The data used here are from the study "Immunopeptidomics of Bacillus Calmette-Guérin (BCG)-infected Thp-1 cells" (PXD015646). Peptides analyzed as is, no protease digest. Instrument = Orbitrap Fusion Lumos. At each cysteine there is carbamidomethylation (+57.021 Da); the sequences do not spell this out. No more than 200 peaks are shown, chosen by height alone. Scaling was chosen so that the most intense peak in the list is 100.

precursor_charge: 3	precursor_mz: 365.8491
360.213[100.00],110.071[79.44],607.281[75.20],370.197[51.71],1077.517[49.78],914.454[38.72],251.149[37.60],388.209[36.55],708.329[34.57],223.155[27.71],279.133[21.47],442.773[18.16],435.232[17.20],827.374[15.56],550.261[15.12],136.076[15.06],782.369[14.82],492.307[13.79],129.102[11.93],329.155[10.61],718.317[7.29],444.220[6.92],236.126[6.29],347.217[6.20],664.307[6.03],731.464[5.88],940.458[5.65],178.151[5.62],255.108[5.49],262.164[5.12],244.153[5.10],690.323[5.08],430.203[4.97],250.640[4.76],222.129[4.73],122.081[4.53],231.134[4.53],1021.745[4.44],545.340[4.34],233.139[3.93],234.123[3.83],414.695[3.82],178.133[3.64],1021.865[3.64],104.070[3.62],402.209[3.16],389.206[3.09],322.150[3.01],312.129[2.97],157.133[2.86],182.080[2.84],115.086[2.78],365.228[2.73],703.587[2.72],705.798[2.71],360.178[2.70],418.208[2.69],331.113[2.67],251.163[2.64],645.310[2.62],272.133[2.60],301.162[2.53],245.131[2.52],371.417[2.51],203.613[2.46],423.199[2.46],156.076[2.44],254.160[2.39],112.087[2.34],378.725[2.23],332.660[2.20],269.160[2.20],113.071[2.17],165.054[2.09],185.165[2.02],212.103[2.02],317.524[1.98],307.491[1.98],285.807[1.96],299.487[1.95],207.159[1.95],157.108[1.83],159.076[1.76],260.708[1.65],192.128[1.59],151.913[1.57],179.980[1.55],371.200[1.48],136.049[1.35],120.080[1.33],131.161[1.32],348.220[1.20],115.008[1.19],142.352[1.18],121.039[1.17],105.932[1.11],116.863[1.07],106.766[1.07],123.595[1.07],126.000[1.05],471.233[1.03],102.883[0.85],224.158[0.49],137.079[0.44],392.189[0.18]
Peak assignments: 182.08 = y(1) +Y; 279.13 = y(2) +P; 435.23 = y(3) +R; 550.26 = y(4) +D; 607.28 = y(5) +G; 708.33 = y(6) +T; 423.20 = y(7) 2+ +H; 251.15 = b(2) +HL; 388.21 = b(3) +H; 245.13 = b(4) 2+ +T; 914.45 = b(8); 418.21 = y(3)-NH3; 690.32 = y(6)-H2O; 827.37 = y(7)-H2O; 940.46 = y(8)-H2O; 233.14 = b(2)-H2O; 370.20 = b(3)-H2O; 236.13 = b(4)-H2O 2+; 322.15 = b(6)-H2O 2+; 223.16 = a(2); 360.21 = a(3); 159.08 = int TG; 254.16 = int RP; 272.13 = int DR; 329.16 = int GDR; 430.20 = int TGDR; 110.07 = imm. H; 112.09 = imm. R-NH3; 136.08 = imm. Y; 137.08 = imm. Y 13C; 224.16 = a(2) 13C; 371.20 = b(3)-H2O 13C
Putative peptide: HLHTGDRPY - 99%
Modifications: none
Elemental formula: C48H70N16O14
Error: -0.2 ppm
Explained intensity: 68%
Neutral mass: 1094.525 Da
Order not shown by the fragments: H1-L2